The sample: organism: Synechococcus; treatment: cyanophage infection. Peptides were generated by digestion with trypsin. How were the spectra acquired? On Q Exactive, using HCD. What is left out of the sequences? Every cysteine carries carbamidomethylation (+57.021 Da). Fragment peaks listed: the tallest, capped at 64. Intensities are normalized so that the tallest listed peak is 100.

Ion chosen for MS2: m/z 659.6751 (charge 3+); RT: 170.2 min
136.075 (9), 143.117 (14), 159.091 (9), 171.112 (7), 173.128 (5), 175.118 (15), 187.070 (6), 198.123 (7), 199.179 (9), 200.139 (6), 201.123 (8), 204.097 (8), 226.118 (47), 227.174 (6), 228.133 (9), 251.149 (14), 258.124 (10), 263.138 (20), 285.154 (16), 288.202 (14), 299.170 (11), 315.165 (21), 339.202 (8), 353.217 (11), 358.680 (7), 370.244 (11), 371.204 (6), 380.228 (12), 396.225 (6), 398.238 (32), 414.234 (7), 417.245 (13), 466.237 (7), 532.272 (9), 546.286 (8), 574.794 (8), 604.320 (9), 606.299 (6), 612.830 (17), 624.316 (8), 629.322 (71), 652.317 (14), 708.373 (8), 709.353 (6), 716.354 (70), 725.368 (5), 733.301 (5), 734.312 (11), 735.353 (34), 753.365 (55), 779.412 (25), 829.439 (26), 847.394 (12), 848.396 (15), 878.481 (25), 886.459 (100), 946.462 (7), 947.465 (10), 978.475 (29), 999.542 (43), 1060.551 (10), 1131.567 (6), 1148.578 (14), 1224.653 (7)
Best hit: LHSQWTPQLGLSPDELR
Probability correct: 99%
Molecular formula: C88H137N25O27 | Calculated monoisotopic mass: 1976.0116 Da | Error: -4.1 ppm | Explained intensity: 70% | Bond coverage: 13 of 16 | Precursor neutral mass: 1976.003 Da | Residues the ladder does not order: L1-H2, S3-Q4, P7-Q8
Peaks accounted for:
ion	m/z
y8	886.46
y5	629.32
y6	716.35
b6	753.37
int PQ	226.12
y9	999.54
b6-H2O	735.35
b8	978.48
y7	829.44
y5 2+	315.17
y11 2+	612.83
y1	175.12
b2	251.15
y2	288.20
b10	1148.58
b5	652.32
int LG-CO	143.12
y3	417.25
int QLG	299.17
y4-NH3 2+	258.12
y4	532.27
imm. W	159.09
y11-NH3 2+	604.32
int PQL	339.20
b10 2+	574.79
int LS	201.12
b9 2+	546.29
int LG	171.11
b4	466.24
int PQ-CO	198.12
y11	1224.65
y6 2+	358.68
int PQLG	396.23
int LS-CO	173.13
a6	725.37